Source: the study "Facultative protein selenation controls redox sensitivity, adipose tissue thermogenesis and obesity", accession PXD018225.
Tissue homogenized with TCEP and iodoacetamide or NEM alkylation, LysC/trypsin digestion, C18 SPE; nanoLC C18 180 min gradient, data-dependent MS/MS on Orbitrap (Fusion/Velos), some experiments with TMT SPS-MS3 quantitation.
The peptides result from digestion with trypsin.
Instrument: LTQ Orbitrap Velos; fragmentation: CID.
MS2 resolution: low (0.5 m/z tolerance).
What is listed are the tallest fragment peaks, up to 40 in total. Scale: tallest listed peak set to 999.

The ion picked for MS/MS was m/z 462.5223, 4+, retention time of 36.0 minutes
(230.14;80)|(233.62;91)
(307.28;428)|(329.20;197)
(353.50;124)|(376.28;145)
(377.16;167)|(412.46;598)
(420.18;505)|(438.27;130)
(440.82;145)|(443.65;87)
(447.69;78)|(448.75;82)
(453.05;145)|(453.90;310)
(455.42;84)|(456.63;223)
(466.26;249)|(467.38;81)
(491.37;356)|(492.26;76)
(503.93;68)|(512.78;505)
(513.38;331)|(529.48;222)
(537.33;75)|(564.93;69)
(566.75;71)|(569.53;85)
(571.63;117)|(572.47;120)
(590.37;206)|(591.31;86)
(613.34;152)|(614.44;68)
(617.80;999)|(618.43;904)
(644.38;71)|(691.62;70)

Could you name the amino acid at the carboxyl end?
Lysine, K.

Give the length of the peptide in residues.
Its length is 12 residues.

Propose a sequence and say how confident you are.
(+229.16)-VHFPIPHAEVDK(+229.16) 99%

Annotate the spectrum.
b2²⁺ at 233.62 | b3²⁺ at 307.28 | b1 at 329.20 | b7³⁺ at 353.50 | y1 at 376.28 | b8³⁺ at 377.16 | b5²⁺ or y9³⁺ at 412.46 | b9³⁺ at 420.18 | a2 at 438.27 | y6-H2O²⁺ or y10-H2O³⁺ at 455.42 | b2 at 466.26 | b2+i at 467.38 | y2 at 491.37 | y2+i at 492.26 | y7-H2O²⁺ at 503.93 | y7²⁺ at 512.78 | b7²⁺ at 529.48 | b8²⁺ at 564.93 | y8²⁺ at 569.53 | y3 at 590.37 | y3+i at 591.31 | b3 at 613.34 | b3+i at 614.44 | y9²⁺ at 617.80 | y10²⁺ at 691.62

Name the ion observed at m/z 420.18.
m/z 420.18, ion b9³⁺, the first 9 residues (VHFPIPHAE), charge 3+.